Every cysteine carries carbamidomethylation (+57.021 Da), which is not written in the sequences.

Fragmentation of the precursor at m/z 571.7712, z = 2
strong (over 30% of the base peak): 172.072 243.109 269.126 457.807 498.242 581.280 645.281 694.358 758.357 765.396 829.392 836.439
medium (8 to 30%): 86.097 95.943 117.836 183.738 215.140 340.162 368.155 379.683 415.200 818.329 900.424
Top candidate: GNAAAIM[+15.9949]GHER
How sure: very high
Other possibilities: nothing close
Elemental formula: C45H75N17O16S | Calculated mass: 1141.5298 Da | Cleavages seen: 6 of 10 | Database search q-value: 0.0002 | Source protein: Endoplasmic reticulum transmembrane protein (SMACR_05764, A0A8S8ZNT9) | Organism: Sordaria macrospora | Precursor neutral mass: 1141.528 Da | Residues whose order the peaks leave open: G1-N2, G8-R11
Peaks accounted for:
498.242	y(4)+
645.281	y(5)+
758.357	y(6)+
379.683	y(6)++
829.392	y(7)+
415.200	y(7)++
900.424	y(8)+
172.072	b(2)+
243.109	b(3)+
581.280	y(5)-CH4SO+
694.358	y(6)-CH4SO+
765.396	y(7)-CH4SO+
836.439	y(8)-CH4SO+
368.155	b(5)-NH3+
86.097	imm. L/I

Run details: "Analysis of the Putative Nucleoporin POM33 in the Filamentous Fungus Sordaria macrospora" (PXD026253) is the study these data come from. Sampled organism(s): Sordaria macrospora. Conditions of this sample: material: mycelium; medium: biomalt maize medium (BMM), liquid; time: 3 days growth; extract: anti-TagRFP-T pulldown, in-gel tryptic digest. Proteins were digested with trypsin. The instrument in this experiment was Q Exactive HF. Where isotope peaks gave a fragment's charge, it was converted to its singly charged m/z.